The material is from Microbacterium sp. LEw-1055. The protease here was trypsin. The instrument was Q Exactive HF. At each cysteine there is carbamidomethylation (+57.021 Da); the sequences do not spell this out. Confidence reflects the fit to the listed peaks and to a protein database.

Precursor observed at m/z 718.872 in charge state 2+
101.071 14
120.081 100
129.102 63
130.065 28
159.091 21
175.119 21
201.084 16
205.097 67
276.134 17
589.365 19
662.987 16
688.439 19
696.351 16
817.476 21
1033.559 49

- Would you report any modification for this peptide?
  No modifications to list.

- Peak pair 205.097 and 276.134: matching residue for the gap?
  Gap of 71.037 observed, consistent with residue mass 71.037 for alanine (A).

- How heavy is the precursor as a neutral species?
  Using (m/z − 1.00728) × 2, the mass is 1435.729 Da.

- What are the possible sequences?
  FGAQTDEVTSLLR - high

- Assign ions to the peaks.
  - 120.081: F immonium
- 205.097: b2
- 1033.559: y9
- 817.476: y7
- 175.119: y1
- 589.365: y5
- 688.439: y6
- 276.134: b3
- 101.071: Q immonium